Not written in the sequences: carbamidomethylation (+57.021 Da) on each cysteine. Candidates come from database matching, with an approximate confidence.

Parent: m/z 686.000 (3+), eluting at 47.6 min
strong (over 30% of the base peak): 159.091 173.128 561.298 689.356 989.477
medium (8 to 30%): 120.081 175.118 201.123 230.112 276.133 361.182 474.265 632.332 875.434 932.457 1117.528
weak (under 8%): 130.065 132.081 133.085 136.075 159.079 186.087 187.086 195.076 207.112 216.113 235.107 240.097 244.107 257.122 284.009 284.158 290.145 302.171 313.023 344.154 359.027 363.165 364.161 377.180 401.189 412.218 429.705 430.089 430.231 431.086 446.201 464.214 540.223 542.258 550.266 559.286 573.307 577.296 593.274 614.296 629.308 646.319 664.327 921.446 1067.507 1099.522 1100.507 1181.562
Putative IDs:
#1 SITQFSFQQGGWGASLADR (prob. 99%)
Mods: none | Chemical formula: C91H134N26O29 | Calculated mass: 2054.9810 Da | Source protein: Isoamyl acetate-hydrolyzing esterase 1 homolog (IAH1, Q2TAA2) | Residues: 24-42 | Taxon: Homo sapiens | Neutral mass: 2054.978 Da
Marked peaks: 120.081 -> Imm-F, 159.091 -> Imm-W, 173.128 -> a2, 175.118 -> y1, 186.087 -> int. QG, 201.123 -> b2, 207.112 -> int. FS-CO, 216.113 -> int. GW-CO, 230.112 -> int. TQ, 235.107 -> int. FS, 244.107 -> int. GW, 257.122 -> int. QQ, 276.133 -> int. QF, 284.158 -> b3-H2O, 290.145 -> y2, 302.171 -> b3, 344.154 -> y3-NH3, 361.182 -> y3, 363.165 -> int. QFS, 377.180 -> int. TQF, 412.218 -> b4-H2O, 429.705 -> y8-NH3++, 430.231 -> b4, 464.214 -> int. TQFS, 474.265 -> y4, 550.266 -> y11-H2O++, 559.286 -> b5-H2O, 561.298 -> y5, 577.296 -> b5, 614.296 -> y12-H2O++, 632.332 -> y6, 646.319 -> b6-H2O, 664.327 -> b6, 689.356 -> y7, 875.434 -> y8, 921.446 -> b8-H2O, 932.457 -> y9, 989.477 -> y10, 1067.507 -> b9, 1099.522 -> y11-H2O, 1100.507 -> y11-NH3, 1117.528 -> y11, 1181.562 -> b11

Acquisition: Taxonomy: Homo sapiens. Which fragmentation method? HCD.